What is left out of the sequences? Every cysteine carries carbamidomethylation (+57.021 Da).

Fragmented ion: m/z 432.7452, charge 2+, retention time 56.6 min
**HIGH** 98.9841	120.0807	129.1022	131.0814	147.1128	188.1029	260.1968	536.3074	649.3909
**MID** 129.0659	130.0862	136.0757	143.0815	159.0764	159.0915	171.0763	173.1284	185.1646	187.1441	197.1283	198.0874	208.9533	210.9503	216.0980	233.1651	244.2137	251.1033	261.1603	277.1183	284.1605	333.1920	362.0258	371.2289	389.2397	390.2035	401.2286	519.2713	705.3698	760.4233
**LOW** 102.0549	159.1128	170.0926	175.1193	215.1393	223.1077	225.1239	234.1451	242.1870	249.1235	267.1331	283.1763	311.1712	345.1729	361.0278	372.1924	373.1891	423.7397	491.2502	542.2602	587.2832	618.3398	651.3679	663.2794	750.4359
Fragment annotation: 102.0549 (immonium E), 120.0807 (immonium F), 129.1022 (y1-H2O), 130.0862 (y1-NH3), 147.1128 (y1), 187.1441 (internal TI-CO), 188.1029 (a2), 197.1283 (internal TI-H2O), 198.0874 (b2-H2O), 215.1393 (internal TI), 216.0980 (b2), 233.1651 (internal IF-CO), 242.1870 (y2-H2O), 249.1235 (internal FE-CO), 260.1968 (y2), 261.1603 (internal IF), 277.1183 (internal FE), 311.1712 (b3-H2O), 371.2289 (y3-H2O), 372.1924 (internal IFE-H2O), 389.2397 (y3), 390.2035 (internal IFE), 423.7397 (p-H2O++), 491.2502 (internal TIFE), 536.3074 (y4), 587.2832 (b5-H2O), 649.3909 (y5), 750.4359 (y6)
Sequence: NTIFEIK (prob. 0.99)
Modifications: none
Elemental formula: C40H65N9O12
Monoisotopic mass: 863.4753 Da
Cleavages seen: 6 of 6
Order not shown by the fragments: none

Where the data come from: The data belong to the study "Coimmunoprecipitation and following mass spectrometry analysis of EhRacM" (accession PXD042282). Source organism: Entamoeba histolytica HM-1:IMSS. The study asks which proteins bind the Rho small GTPase EhRacM, a negative regulator of macropinocytosis in Entamoeba histolytica. HA-tagged EhRacM and an empty HA vector (mock) were expressed in trophozoites, crosslinked, and immunoprecipitated with anti-HA. Three independent co-IP pairs were analysed by shotgun proteomics. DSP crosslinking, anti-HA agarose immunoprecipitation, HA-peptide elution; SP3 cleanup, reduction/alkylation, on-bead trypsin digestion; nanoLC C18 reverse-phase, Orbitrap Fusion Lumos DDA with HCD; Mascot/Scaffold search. The proteins were cleaved with trypsin. Instrument = Orbitrap Fusion Lumos.